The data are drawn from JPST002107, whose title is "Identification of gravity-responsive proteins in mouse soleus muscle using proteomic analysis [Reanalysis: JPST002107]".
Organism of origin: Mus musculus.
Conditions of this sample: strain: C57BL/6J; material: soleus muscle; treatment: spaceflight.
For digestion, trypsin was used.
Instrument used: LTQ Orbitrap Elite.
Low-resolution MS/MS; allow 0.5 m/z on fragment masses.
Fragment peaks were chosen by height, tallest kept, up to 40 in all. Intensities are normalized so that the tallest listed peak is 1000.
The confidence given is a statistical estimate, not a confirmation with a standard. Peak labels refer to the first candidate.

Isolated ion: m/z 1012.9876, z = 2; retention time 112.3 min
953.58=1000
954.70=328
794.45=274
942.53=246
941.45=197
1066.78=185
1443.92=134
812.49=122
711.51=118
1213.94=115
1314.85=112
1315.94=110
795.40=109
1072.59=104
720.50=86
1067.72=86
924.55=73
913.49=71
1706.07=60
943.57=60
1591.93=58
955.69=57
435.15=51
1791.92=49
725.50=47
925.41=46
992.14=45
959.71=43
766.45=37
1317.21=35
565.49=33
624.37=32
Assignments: 725.50 y6 | 953.58 y8 +PM | 1066.78 y9 +L | 1213.94 y10 +F | 1314.85 y11 +T | 1443.92 y12 +E | 1706.07 y14 +DF | 435.15 b3 +[+57.0215]-MMD | 711.51 b5 +FE | 812.49 b6 +T | 959.71 b7 +F | 1072.59 b8 +L | 1791.92 b14 | 794.45 b6-H2O | 941.45 b7-H2O | 942.53 b7-NH3 | 795.40 b6-H2O isotope | 943.57 b7-NH3 isotope | 954.70 y8 isotope | 1067.72 y9 isotope | 1315.94 y11 isotope
Leading candidate: [+57.0215]-MMDFETFLPMLQHISK (confidence 55%); MM[+57.0215]DFETFLPMLQHISK (confidence 10%)
These differ only in where the modification sits.
Precursor neutral mass: 2023.961 Da